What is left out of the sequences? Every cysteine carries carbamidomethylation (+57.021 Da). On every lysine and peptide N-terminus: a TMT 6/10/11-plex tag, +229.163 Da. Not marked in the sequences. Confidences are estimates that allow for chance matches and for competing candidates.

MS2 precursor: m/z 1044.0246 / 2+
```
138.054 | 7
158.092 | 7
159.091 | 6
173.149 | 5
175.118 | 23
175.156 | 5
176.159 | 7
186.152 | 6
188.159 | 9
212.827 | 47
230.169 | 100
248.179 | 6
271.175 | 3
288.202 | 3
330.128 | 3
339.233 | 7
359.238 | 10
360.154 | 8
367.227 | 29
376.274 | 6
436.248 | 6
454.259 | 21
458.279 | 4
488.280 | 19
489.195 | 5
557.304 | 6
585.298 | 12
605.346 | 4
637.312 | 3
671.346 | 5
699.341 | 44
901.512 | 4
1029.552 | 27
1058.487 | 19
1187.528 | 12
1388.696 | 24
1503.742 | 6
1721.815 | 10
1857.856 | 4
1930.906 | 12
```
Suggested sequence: HSMNPFDEIAVEEAIR, confident, 99%
Mods: only the fixed ones
Formula: C88[13C]4H144N23[15N]O29S
Theoretical neutral mass: 2086.0356 Da
Precursor error: -0.5 ppm
Share of listed intensity explained: 73%
Cleavages seen: 10 of 15
Precursor neutral mass: 2086.035 Da
Residues the ladder does not order: P5-D7, I9-E12
Annotated peaks: intact tag (230.17), b4 (699.34), b1 (367.23), y9 (1029.55), y12 (1388.70), y1 (175.12), b2 (454.26), b7 (1058.49), y4 (488.28), b3 (585.30), b8 (1187.53), y3 (359.24), internal PFD (360.15), a1 (339.23), y1-17 (158.09), b2-18 (436.25), a3 (557.30), internal PFDE (489.20), a4 (671.35), y2-17 (271.18), internal EEA (330.13), y2 (288.20)

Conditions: Enzyme: trypsin. Instrument used: Q Exactive HF. Fragment m/z values are singly charged equivalents where a charge could be assigned, and as recorded otherwise.